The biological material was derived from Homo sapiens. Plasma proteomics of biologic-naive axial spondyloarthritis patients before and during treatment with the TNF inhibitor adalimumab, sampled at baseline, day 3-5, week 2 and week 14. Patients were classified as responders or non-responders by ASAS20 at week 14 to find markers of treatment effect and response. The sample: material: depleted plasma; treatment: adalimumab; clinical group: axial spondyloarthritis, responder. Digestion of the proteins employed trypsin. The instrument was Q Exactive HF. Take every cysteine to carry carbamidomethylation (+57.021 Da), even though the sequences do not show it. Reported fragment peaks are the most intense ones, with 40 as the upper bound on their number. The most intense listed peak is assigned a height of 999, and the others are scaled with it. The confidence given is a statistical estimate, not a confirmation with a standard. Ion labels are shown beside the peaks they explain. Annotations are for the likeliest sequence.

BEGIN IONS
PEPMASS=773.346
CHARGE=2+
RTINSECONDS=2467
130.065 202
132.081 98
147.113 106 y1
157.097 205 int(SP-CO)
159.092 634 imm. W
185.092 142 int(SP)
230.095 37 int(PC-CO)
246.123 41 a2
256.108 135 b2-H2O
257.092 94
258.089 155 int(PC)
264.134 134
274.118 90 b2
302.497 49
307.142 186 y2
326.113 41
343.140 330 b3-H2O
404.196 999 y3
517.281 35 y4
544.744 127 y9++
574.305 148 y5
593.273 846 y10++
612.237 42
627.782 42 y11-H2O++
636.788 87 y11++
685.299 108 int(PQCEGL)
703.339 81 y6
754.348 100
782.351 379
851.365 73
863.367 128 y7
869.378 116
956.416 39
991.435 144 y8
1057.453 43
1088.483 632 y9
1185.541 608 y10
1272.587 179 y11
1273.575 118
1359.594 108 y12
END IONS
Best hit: WSSPPQCEGLPCK 99%
Theoretical neutral mass: 1544.6752 Da
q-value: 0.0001
Neutral mass: 1544.677 Da